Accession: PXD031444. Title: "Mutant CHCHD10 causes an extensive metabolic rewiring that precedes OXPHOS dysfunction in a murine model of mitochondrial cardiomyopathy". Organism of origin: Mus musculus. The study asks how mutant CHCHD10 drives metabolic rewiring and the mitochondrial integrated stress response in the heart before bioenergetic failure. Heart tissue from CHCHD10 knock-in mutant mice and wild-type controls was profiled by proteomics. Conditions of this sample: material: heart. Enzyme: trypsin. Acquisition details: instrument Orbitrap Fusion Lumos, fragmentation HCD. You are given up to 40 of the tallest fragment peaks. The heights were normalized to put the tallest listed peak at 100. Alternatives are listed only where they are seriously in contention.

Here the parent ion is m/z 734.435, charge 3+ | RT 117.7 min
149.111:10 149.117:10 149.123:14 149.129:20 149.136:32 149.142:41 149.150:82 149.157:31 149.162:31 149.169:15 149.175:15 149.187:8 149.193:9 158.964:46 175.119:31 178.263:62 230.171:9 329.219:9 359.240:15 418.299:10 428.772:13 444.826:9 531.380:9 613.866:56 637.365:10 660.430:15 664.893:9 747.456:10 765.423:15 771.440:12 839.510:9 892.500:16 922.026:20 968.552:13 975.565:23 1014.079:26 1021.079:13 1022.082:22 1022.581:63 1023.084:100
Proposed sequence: (tmtpro)-LLESLDQLELRVEALR (confident)
Molecular formula: C91[13C]7H170N24[15N]2O30 | Monoisotopic mass: 2200.2752 Da | Share of listed intensity explained: 29% | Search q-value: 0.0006 | Protein: BAG family molecular chaperone regulator 2 (Bag2, Q91YN9) | Protein positions: 28-43
Marked peaks:
ion	m/z
y(10)^2+	613.866
y(1)	175.119
b(15)^2+	1014.079
b(6)	975.565
b(13)^2+	922.026
y(15)^2+	892.500
b(3)	660.430
y(3)	359.240
y(7)^2+	428.772
y(8)-NH3	968.552
y(13)^2+	771.440
b(1)	418.299
b(4)	747.456
y(7)-NH3	839.510
b(2)	531.380